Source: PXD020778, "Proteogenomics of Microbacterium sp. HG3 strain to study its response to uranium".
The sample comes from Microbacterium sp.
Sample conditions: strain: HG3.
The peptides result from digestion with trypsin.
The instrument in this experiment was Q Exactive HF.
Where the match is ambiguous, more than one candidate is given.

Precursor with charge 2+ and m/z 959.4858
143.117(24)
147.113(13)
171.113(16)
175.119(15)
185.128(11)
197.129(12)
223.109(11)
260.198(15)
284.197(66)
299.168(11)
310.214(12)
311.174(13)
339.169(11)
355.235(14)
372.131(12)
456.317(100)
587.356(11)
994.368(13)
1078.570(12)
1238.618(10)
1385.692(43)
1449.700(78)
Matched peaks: 147.11 = y1 +K; 260.20 = y2 +L; 456.32 = y4 +PV; 587.36 = y5 +M; 1078.57 = y10; 1238.62 = y11 +C[+57.0215]; 1449.70 = y13 +PN; 171.11 = b2 +GI; 284.20 = b3 +I; 355.24 = b4 +A; 1385.69 = y13-CH4SO; 143.12 = a2; 185.13 = int IA; 197.13 = int PV; 310.21 = int PVL
Call: GIIANPNC[+57.0215]TTM[+15.9949]AAMPVLK, fairly confident, 95%; alternatively GIIANPNC[+57.0215]TTMAAM[+15.9949]PVLK, doubtful, 5%
Positional isomers that this scan does not fully resolve.
Modifications: carbamidomethylation on C8 and oxidation on M11; Chemical formula: C81H140N22O25S3; Calculated monoisotopic mass: 1916.9522 Da; Mass error: +2.5 ppm; Intensity explained: 83%; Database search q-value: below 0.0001; Order taken from the database: G1-I2, P6-N7, T9-A13, P15-V16